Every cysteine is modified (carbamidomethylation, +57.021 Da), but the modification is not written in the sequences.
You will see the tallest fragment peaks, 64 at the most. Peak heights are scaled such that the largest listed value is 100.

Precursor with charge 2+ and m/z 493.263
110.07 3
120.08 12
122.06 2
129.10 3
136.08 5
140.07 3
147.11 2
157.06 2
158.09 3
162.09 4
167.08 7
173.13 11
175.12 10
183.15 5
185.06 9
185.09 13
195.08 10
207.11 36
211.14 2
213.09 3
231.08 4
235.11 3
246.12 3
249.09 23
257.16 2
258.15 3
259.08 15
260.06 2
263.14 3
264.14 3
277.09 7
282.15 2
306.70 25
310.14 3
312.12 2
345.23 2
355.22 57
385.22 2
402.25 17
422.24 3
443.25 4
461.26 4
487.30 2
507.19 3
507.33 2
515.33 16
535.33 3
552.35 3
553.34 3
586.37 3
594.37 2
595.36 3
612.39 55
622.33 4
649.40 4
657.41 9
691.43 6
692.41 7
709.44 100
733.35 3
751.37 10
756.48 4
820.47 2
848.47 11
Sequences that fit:
1) M(+15.99)EPPLGGLR (prob. 99%)
Modified residues: oxidation on M1
Intensity explained: 62%
Bond coverage: 6 of 8
Protein: Stabilizer of axonemal microtubules 5 (SAXO5, Q8NA69)
Position in protein: 437-445
Observed mass: 984.511 Da
Marked peaks:
110.07 3 n/a
120.08 12 n/a
122.06 2 n/a
129.10 3 n/a
136.08 5 n/a
140.07 3 n/a
147.11 2 n/a
157.06 2 n/a
158.09 3 y1-NH3
162.09 4 n/a
167.08 7 n/a
173.13 11 n/a
175.12 10 y1
183.15 5 int PL-CO
185.06 9 n/a
185.09 13 n/a
195.08 10 n/a
207.11 36 n/a
211.14 2 int PL
213.09 3 b2-CH4SO
231.08 4 n/a
235.11 3 n/a
246.12 3 n/a
249.09 23 a2
257.16 2 n/a
258.15 3 n/a
259.08 15 b2-H2O
260.06 2 n/a
263.14 3 n/a
264.14 3 n/a
277.09 7 b2
282.15 2 n/a
306.70 25 y6++
310.14 3 b3-CH4SO
312.12 2 n/a
345.23 2 y3
355.22 57 y7++
385.22 2 y4-NH3
402.25 17 y4
422.24 3 int PPLGG
443.25 4 n/a
461.26 4 p-CH4SO++
487.30 2 n/a
507.19 3 n/a
507.33 2 n/a
515.33 16 y5
535.33 3 int PPLGGL
552.35 3 n/a
553.34 3 n/a
586.37 3 n/a
594.37 2 n/a
595.36 3 y6-NH3
612.39 55 y6
622.33 4 n/a
649.40 4 n/a
657.41 9 n/a
691.43 6 n/a
692.41 7 y7-NH3
709.44 100 y7
733.35 3 n/a
751.37 10 n/a
756.48 4 n/a
820.47 2 y8-H2O
848.47 11 n/a

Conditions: The biological source of the sample is Homo sapiens. Dissociation method: HCD.